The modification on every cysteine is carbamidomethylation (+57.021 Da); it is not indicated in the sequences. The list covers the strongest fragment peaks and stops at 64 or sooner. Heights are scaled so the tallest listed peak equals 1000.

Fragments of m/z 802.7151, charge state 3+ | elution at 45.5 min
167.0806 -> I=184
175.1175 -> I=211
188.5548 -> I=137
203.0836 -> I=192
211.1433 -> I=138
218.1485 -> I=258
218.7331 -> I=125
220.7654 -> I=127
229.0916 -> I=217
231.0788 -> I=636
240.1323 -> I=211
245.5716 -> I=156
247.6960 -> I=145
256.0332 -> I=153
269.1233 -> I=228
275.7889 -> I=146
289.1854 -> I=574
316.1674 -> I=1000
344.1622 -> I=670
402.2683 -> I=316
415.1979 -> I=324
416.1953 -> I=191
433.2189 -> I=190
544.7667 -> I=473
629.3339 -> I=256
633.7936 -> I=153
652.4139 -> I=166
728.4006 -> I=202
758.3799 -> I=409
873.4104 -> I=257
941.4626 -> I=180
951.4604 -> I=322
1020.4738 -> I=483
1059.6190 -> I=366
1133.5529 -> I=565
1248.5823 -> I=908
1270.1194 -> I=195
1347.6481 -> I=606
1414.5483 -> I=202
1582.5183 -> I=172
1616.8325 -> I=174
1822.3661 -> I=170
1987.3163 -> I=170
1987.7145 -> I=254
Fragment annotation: {"175.1175": "y1 +R", "629.3339": "y4 +KYY", "758.3799": "y5 +E", "873.4104": "y6 +D", "1020.4738": "y7 +F", "1133.5529": "y8 +I", "1248.5823": "y9 +D", "1347.6481": "y10 +V", "231.0788": "b2 +[+42.0106]-MG", "344.1622": "b3 +L", "415.1979": "b4 +A", "203.0836": "a2", "316.1674": "a3", "229.0916": "NN internal"}
Proposed peptide: [+42.0106]-MGLAM[+15.9949]GVNNLVDIFDEKYYR
Assignment confidence: 90%
Modified residues: acetylation on the N-terminus and oxidation on M5
Theoretical neutral mass: 2405.1396 Da
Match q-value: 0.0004
Protein match: Nicotinate-nucleotide adenylyltransferase (Fjoh_2441, A5FH54)
Measured neutral mass: 2405.123 Da
Order taken from the database: M1-G2, M5-L10, K17-Y19

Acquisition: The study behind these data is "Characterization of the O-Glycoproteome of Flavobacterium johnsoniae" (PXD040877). The origin of the sample is Flavobacterium johnsoniae UW101. Experimental condition: strain: UW101; material: soluble fraction; extract: SDS-PAGE gel bands, trypsin digest. Proteins were digested with trypsin. The mass spectrometer was Orbitrap Fusion Lumos.